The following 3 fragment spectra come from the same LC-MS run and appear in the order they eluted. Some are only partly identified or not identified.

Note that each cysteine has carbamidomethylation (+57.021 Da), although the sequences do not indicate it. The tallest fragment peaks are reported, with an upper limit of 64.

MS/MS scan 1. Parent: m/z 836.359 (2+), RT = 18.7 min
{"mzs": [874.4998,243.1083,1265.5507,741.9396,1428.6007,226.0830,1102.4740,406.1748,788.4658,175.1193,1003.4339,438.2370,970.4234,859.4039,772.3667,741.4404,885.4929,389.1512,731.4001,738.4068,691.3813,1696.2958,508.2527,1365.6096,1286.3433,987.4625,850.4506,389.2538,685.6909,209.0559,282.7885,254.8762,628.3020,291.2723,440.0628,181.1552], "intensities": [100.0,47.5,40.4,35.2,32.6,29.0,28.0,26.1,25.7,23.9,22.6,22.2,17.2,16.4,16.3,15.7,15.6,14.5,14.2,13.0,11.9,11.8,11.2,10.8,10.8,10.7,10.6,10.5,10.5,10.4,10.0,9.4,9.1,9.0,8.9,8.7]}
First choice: NQYYDQSGNYYQK selected as M+1, probability 99%
Fragment matches:
| m/z | ion |
|---|---|
| 438.2370 | y3 |
| 772.3667 | y6 |
| 859.4039 | y7 |
| 987.4625 | y8 |
| 1102.4740 | y9 |
| 1265.5507 | y10 |
| 1428.6007 | y11 |
| 243.1083 | b2 |
| 406.1748 | b3 |
| 970.4234 | y8-NH3 |
| 226.0830 | b2-NH3 |
| 389.1512 | b3-NH3 |

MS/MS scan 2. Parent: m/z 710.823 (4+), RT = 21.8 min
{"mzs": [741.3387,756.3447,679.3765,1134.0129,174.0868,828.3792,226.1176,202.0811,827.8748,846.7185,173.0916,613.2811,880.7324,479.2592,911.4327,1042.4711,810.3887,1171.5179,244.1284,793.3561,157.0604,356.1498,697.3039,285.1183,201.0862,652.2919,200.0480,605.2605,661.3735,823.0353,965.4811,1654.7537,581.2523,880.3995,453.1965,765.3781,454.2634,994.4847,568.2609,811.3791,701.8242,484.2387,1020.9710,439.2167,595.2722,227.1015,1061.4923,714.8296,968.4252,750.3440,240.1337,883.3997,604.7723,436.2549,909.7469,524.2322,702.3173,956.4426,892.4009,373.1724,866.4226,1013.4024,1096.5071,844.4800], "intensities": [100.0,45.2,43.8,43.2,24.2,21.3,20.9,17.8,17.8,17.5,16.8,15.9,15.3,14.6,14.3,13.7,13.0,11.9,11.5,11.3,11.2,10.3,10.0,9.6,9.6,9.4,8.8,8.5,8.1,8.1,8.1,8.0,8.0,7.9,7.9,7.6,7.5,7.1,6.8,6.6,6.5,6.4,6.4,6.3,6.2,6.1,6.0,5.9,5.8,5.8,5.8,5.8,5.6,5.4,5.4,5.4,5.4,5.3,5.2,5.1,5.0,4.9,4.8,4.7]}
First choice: ENPAAEAEDKEP(+15.99)ENKEMTLEEYEK selected as M+1, probability 80% / ENPAAEAEDKEPENKEM(+15.99)TLEEYEK selected as M+1, probability 5%
Fragment matches, taking the likeliest candidate:
| m/z | ion |
|---|---|
| 439.2167 | y3 |
| 568.2609 | y4 |
| 697.3039 | y5 |
| 810.3887 | y6 |
| 911.4327 | y7 |
| 1042.4711 | y8 |
| 1171.5179 | y9 |
| 828.3792 | y13++ |
| 793.3561 | y6-NH3 |

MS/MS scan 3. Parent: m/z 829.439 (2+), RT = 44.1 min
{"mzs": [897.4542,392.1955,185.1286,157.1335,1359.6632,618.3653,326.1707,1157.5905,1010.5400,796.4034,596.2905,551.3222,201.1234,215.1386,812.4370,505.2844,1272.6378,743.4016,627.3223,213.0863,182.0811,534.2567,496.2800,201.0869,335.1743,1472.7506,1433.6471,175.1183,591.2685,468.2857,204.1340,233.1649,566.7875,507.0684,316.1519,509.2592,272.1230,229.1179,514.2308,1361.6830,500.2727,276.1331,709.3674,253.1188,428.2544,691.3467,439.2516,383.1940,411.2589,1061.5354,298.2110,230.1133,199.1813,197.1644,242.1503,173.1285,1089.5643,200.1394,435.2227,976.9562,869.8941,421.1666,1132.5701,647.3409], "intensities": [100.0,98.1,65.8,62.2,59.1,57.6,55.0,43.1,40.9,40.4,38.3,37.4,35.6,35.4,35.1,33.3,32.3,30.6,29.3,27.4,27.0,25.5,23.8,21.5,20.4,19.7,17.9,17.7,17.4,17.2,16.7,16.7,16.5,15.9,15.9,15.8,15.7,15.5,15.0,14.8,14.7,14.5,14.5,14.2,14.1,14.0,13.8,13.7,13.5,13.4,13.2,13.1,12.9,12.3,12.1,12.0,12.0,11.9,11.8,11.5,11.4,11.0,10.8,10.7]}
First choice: AIISDFITSLSSSTSK selected as M+1, probability 99%
Fragment matches:
| m/z | ion |
|---|---|
| 509.2592 | y5 |
| 596.2905 | y6 |
| 709.3674 | y7 |
| 796.4034 | y8 |
| 897.4542 | y9 |
| 1010.5400 | y10 |
| 1272.6378 | y12 |
| 1359.6632 | y13 |
| 1472.7506 | y14 |
| 185.1286 | b2 |
| 298.2110 | b3 |
| 500.2727 | b5 |
| 647.3409 | b6 |
| 157.1335 | a2 |
| 316.1519 | int ISD |

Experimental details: This sample is of Nicotiana benthamiana origin. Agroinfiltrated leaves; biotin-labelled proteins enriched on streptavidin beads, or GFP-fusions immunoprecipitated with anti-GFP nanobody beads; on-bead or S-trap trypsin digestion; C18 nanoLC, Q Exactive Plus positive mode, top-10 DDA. Recorded for this sample: material: leaf. Digestion protease: trypsin. The fragments were produced by HCD.